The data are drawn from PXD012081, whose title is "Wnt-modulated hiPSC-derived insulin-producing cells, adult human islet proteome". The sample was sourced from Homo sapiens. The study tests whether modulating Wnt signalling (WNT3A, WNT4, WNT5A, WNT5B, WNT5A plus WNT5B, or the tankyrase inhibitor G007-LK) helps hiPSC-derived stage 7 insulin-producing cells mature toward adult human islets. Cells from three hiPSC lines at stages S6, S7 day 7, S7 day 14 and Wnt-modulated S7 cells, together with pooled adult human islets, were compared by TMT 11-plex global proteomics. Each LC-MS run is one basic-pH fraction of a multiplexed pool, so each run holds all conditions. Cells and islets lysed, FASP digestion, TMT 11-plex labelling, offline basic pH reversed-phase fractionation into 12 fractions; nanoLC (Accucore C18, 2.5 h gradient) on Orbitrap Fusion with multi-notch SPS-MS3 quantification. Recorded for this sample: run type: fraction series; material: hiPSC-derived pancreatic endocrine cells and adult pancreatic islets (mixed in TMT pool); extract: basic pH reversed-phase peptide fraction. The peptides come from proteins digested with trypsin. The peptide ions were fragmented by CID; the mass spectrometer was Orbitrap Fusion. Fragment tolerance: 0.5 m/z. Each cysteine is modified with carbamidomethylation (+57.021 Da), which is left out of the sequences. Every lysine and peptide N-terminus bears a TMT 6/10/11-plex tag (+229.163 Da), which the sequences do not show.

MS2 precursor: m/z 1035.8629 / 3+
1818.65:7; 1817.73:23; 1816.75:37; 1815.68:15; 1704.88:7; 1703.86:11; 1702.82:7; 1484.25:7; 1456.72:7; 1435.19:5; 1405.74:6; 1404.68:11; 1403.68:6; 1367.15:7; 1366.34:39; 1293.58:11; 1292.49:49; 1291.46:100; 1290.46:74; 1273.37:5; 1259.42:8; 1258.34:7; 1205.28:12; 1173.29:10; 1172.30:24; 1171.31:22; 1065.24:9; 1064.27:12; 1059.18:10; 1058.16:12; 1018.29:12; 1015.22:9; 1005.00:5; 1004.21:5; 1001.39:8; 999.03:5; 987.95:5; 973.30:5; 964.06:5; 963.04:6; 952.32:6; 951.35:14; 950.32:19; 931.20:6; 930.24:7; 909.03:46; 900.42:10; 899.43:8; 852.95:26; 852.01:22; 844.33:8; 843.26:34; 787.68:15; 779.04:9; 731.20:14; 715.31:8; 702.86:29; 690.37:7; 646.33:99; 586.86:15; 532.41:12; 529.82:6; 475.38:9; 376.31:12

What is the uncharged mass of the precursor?
Using (m/z − 1.00728) × 3, the mass is 3104.567 Da.

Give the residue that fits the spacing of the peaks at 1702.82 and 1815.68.
The spacing of 112.86 matches leucine or isoleucine (L/I), whose residue mass is 113.08.

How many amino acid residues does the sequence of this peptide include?
It contains 26 residues.

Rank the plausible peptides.
GANDQGASGALSSDLELPENPYSQVK - 99%

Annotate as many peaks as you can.
y1 (376.31), y4 (690.37), y6 (950.32), y7 (1064.27), y9 (1290.46), y9^2 (646.33), y10 (1403.68), b5 (715.31), b7 (843.26), b8 (930.24), b10 (1058.16), b11 (1171.31), b12 (1258.34), b14^2 (731.20), b15^2 (787.68), b16 (1702.82), b16^2 (852.01), b17 (1815.68), y9-NH3 (1273.37), b17-H2O^2 (899.43), y2 or y6^2 (475.38), b7 M+1 (844.33), y6 M+1 (951.35), b10 M+1 (1059.18), y7 M+1 (1065.24)

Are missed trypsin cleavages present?
Missed cleavages: none.

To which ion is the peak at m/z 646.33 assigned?
At m/z 646.33 the ion is y9^2, which denotes the last 9 residues (PENPYSQVK), charge 2+.

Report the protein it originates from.
Cingulin (CGN, Q9P2M7), residues 84 to 109.

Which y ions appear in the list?
y1, y4, y6, y7, y9 and y10.